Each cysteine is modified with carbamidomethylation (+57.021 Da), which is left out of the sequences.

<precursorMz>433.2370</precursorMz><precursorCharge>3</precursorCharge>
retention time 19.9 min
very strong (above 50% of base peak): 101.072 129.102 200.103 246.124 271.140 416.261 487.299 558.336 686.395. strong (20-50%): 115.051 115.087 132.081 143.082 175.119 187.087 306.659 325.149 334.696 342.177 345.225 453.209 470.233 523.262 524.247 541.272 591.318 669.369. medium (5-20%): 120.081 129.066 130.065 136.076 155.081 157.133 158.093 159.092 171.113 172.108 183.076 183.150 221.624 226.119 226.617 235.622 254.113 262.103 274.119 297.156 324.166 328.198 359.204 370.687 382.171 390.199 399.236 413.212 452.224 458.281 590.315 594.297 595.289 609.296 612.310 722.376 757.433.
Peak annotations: 101.072 a1, 115.087 int(AA-CO), 129.066 int(AG), 143.082 int(AA), 158.093 y1-NH3, 171.113 int(GL), 172.108 a2, 175.119 y1, 183.076 b2-NH3, 200.103 b2, 254.113 b3-NH3, 271.140 b3, 324.166 b4-H2O, 325.149 b4-NH3, 328.198 y3-NH3, 342.177 b4, 345.225 y3, 399.236 y4-NH3, 416.261 y4, 452.224 b5-H2O, 453.209 b5-NH3, 470.233 b5, 487.299 y5, 523.262 b6-H2O, 524.247 b6-NH3, 541.272 b6, 558.336 y6, 594.297 b7-H2O, 595.289 b7-NH3, 612.310 b7, 669.369 y7-NH3, 686.395 y7, 757.433 y8
Best match: QAAAQAAQAAAGLR, probability 99%
PTMs: none | Formula: C53H92N20O18 | Theoretical neutral mass: 1296.6898 Da | Share of listed intensity explained: 66% | Backbone bonds with an ion: 11 of 13 | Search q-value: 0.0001 | Protein's organism: Myxococcus xanthus | Stretches of unproven order: Q1-A2, G12-L13

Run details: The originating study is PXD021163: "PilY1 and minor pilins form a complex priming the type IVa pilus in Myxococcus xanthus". The sample material stems from Myxococcus xanthus DK 1622. Sample conditions: strain: DK1622 derivative. The proteins had been digested by trypsin. Spectrometer: Q Exactive.